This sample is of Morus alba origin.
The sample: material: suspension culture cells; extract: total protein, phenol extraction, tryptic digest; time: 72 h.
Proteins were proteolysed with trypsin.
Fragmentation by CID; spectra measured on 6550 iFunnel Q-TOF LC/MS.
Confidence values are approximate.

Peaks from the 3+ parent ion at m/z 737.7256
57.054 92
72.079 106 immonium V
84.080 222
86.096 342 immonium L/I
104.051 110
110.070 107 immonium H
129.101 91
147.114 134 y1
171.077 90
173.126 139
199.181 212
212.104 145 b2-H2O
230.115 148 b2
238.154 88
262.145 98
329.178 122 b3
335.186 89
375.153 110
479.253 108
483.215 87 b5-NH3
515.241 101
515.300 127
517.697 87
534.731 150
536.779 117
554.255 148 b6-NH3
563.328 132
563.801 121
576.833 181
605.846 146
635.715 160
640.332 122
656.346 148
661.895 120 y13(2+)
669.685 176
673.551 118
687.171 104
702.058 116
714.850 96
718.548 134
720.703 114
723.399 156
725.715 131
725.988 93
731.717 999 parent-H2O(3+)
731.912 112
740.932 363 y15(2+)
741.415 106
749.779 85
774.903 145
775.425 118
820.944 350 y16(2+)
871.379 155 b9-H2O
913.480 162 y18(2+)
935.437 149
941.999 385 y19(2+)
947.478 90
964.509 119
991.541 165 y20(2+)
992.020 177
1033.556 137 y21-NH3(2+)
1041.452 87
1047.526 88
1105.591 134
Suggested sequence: QTVGNAC(cam)GTIGLLHAVGNITSK
Posterior probability: 90%
Formula: C93H159N29O31S
Calculated monoisotopic mass: 2210.1478 Da
Explained intensity: 42%
Backbone bonds with an ion: 7 of 21
Protein match: ubiquitinyl hydrolase 1 (L484_024018, W9RXQ9)
Observed mass: 2210.155 Da
Order not fixed by the main ion series: Q1-T2, N5-A6, G8-T9, I10-S21